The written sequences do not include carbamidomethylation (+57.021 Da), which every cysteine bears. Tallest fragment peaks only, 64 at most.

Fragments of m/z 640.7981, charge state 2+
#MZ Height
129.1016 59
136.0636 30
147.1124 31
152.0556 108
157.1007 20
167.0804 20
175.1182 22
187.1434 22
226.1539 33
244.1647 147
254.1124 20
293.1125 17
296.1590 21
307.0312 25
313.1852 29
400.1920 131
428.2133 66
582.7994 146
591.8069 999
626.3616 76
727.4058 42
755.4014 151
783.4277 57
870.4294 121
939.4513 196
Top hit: RAGDLLEDS(ph)PK
Probability: 99%
Elemental formula: C50H86N15O22P
Theoretical neutral mass: 1279.5809 Da
Precursor error: +0.5 ppm
Matched intensity: 83%
Cleavages seen: 6 of 10
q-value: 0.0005
Observed mass: 1279.582 Da
Residues the ladder does not order: R1-D4
Ion assignments:
591.8069: precursor-H3PO4^2
939.4513: b9-H3PO4
755.4014: b7
244.1647: y2
400.1920: b4
870.4294: b8
626.3616: b6
428.2133: y4-H3PO4
129.1016: y1-H2O
783.4277: y7-H3PO4
727.4058: a7
226.1539: y2-H2O
147.1124: y1
313.1852: y3-H3PO4

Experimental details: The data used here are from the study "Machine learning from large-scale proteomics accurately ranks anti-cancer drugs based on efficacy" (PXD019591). Sample organism: Homo sapiens. Recorded for this sample: material: cancer cell line. The proteins underwent trypsin digestion. Instrument: Q Exactive Plus.